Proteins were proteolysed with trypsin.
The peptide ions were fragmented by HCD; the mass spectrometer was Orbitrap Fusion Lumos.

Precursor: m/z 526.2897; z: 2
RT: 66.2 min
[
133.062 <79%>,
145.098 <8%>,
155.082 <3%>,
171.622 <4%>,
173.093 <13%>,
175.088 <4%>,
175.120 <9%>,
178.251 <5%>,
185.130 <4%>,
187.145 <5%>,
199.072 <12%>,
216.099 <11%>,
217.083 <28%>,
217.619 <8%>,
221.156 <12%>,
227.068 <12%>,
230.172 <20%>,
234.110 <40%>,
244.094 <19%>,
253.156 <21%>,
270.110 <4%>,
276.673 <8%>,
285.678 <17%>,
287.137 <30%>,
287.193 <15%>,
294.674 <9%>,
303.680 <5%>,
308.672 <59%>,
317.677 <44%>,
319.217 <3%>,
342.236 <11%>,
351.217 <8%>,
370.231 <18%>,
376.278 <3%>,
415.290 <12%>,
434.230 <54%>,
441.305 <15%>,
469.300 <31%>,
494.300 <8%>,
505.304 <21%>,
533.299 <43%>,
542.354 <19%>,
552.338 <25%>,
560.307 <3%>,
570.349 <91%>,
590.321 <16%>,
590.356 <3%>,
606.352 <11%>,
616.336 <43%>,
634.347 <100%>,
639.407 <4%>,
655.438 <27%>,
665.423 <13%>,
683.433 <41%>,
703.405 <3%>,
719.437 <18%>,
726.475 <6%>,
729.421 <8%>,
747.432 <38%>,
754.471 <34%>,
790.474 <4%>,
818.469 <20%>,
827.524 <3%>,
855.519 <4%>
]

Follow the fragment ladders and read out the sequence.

The neutral mass is 1050.565 Da for the 2+ precursor at m/z 526.2897.

For the b series, read from the N-terminus and start from a proton (1.007):
b1 287.193: +286.186 = G with the terminal +229.16
b2 434.230: +147.037 = M(+15.99)
b3 533.299: +99.069 = V
b4 634.347: +101.048 = T
b5 747.432: +113.085 = L/I
b6 818.469: +71.037 = A
Taking water and the last b ion from MH+ leaves 215.09 = a gap that could be N + T, or Q + S

So far the sequence reads [TMT6plex]-GM[Oxidation]VTLA[gap 215.09], with masses in place of the unread parts. Leu and Ile weigh the same, so both are written L.

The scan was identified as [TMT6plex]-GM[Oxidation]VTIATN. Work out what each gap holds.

TN weighs 215.091, for the gap of 215.09.
Peptide mass: 1050.558 Da (calculated).

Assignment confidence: 0.99
Explained peaks: 634.35 is b4, 570.35 is b4-CH4SO, 133.06 is y1, 434.23 is b2, 616.34 is b4-H2O, 533.30 is b3, 683.43 is b5-CH4SO, 234.11 is y2, 747.43 is b5, 754.47 is b6-CH4SO, 469.30 is b3-CH4SO, 287.14 is y3-H2O, 217.08 is y2-NH3, 505.30 is a3, 818.47 is b6, 230.17 is tag ion, 719.44 is a5, 370.23 is b2-CH4SO, 287.19 is b1, 173.09 is AT internal, 606.35 is a4, 216.10 is y2-H2O, 145.10 is AT-CO internal, 729.42 is b5-H2O, 185.13 is IA internal, 855.52 is b7-CH4SO, 790.47 is a6, 155.08 is AT-H2O internal